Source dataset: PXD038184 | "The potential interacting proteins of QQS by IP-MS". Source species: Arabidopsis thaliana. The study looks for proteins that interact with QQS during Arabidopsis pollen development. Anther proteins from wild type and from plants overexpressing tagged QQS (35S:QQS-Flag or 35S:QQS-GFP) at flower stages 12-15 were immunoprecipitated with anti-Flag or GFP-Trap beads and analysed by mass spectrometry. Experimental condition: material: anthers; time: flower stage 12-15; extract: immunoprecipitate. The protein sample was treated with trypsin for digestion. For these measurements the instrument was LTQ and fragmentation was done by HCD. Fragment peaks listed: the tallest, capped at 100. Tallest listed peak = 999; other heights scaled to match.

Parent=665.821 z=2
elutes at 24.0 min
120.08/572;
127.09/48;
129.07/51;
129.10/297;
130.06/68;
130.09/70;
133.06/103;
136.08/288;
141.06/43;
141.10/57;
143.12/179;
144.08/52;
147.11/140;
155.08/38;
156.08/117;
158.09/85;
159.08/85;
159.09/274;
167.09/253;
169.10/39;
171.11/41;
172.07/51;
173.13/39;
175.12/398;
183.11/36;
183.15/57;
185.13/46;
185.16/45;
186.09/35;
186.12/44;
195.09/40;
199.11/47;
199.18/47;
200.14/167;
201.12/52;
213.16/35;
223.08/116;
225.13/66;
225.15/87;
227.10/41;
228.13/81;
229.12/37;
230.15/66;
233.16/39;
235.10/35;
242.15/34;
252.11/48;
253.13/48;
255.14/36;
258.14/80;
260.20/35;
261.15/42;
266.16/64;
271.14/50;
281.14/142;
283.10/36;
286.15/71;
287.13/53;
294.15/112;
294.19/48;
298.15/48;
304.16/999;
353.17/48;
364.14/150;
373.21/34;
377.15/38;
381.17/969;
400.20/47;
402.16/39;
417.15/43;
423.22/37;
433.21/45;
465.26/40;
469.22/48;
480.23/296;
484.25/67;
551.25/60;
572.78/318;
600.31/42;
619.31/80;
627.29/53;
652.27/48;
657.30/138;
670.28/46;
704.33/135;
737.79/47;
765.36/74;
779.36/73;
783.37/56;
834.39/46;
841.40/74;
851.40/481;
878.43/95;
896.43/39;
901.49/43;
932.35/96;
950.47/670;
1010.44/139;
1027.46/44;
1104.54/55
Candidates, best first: {"WH[Carbamidomethyl]VFWVDER": "moderate, 65%", "none of these": "very low, 35%"}
Neutral mass: 1329.627 Da
Identified fragments:
- immonium F, 120.08
- y1-NH3, 158.09
- immonium W, 159.09
- y1, 175.12
- internal-H[Carbamidomethyl]V-CO, 266.16
- y2-H2O, 286.15
- y2-NH3, 287.13
- internal-H[Carbamidomethyl]V, 294.15
- y2, 304.16
- a2, 353.17
- b2, 381.17
- y3-NH3, 402.16
- b3, 480.23
- y8++, 572.78
- b4, 627.29
- prec-NH3++, 657.30
- y5, 704.33
- y6, 851.40
- y7, 950.47
- b7, 1027.46